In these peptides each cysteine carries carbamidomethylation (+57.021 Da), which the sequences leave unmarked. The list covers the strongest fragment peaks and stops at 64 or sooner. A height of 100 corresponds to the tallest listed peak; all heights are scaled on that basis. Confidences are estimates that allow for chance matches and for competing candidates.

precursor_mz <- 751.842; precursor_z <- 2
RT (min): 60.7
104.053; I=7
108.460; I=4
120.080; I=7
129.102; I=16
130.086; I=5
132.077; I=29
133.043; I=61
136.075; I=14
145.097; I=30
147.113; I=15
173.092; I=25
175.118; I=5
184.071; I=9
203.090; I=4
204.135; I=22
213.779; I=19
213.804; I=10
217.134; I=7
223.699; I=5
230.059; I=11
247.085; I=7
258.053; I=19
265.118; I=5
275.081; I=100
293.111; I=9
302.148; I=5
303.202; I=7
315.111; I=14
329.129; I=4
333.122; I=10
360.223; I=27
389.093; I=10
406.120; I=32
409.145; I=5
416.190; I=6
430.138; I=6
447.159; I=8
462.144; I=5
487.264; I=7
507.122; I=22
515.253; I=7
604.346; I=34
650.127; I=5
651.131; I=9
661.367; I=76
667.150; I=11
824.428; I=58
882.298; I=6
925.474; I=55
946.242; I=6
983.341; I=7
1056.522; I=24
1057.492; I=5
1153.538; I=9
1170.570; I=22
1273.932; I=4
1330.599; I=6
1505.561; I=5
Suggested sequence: TACNMTYGPFGGVK [0.99]
Modified residues: only the fixed ones; Chemical formula: C65H99N17O20S2; Share of listed intensity explained: 71%; Cleavages seen: 10 of 13; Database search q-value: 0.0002; Protein: Protein PTHB1 (Bbs9, Q811G0); Measured neutral mass: 1501.669 Da
Identified fragments: imm(M) = 104.053 | imm(F) = 120.080 | y1-H2O = 129.102 | y1-NH3 = 130.086 | imm(C(cam)) = 133.043 | imm(Y) = 136.075 | a2 = 145.097 | y1 = 147.113 | b2 = 173.092 | CN-CO internal = 247.085 | TY internal = 265.118 | CN internal = 275.081 | GPF internal = 302.148 | y3 = 303.202 | b3-H2O = 315.111 | b3 = 333.122 | y4 = 360.223 | CNM internal = 406.120 | b4-NH3 = 430.138 | b4 = 447.159 | y6 = 604.346 | y7 = 661.367 | y8 = 824.428 | y9 = 925.474 | y10 = 1056.522 | y11-NH3 = 1153.538 | y11 = 1170.570 | y12 = 1330.599

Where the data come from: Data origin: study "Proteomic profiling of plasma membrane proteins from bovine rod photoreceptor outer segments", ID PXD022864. The study's record names Bos taurus and Mus musculus. Conditions of this sample: material: retina serial section; section number: 1. The proteins had been digested by trypsin. Instrument used: Q Exactive HF. Fragmentation used: HCD.